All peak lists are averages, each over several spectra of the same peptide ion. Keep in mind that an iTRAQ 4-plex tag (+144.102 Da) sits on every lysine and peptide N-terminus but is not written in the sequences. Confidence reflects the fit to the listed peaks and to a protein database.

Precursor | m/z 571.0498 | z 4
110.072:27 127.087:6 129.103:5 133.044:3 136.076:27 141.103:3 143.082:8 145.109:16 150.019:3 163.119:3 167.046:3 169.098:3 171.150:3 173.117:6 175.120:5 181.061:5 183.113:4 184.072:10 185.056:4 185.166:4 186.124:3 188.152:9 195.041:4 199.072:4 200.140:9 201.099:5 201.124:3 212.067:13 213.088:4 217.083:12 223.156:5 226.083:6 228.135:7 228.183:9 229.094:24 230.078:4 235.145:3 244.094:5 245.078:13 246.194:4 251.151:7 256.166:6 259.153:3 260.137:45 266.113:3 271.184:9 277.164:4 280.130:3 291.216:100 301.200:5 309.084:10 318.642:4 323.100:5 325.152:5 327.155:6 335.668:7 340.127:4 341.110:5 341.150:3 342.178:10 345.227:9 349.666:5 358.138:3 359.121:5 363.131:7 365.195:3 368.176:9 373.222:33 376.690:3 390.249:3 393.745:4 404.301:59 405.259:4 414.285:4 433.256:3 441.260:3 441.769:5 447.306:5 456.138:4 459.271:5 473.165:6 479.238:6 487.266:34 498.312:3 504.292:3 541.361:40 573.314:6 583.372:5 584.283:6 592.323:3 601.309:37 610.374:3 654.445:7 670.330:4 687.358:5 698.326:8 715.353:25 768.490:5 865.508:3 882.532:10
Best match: DINNNVDENNINNIHLK
Assignment confidence: confident
Other contenders: none
Modifications: only the fixed ones
Formula: C90[13C]6H157N29[15N]2O33
Calculated monoisotopic mass: 2280.1702 Da
Share of listed intensity explained: 68%
Species: Plasmodium falciparum
Residues whose order the peaks leave open: V6-N10
Peak annotations: 110.072: imm(H), 145.109: cleaved tag, 200.140: int(IN-CO), 201.099: int(NN-CO), 217.083: int(DE-CO), 223.156: int(IH-CO), 226.083: int(EN-H2O), 228.135: int(IN), 229.094: int(NN), 244.094: int(EN), 245.078: int(DE), 251.151: int(IH), 260.137: b1, 271.184: y3^2+, 291.216: y1, 340.127: int(ENN-H2O), 341.110: int(DEN-H2O), 342.178: int(INN), 345.227: a2, 358.138: int(ENN), 359.121: int(DEN), 365.195: int(NIH), 373.222: b2, 404.301: y2, 433.256: y6-NH3^2+, 441.769: y6^2+, 459.271: a3, 473.165: int(DENN), 479.238: int(NNIH), 487.266: b3, 498.312: y7^2+, 541.361: y3, 573.314: a4, 584.283: b4-NH3, 601.309: b4, 654.445: y4, 687.358: a5, 698.326: b5-NH3, 715.353: b5, 768.490: y5, 865.508: y6-NH3, 882.532: y6

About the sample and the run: Sample from Plasmodium falciparum. Frag. method: HCD.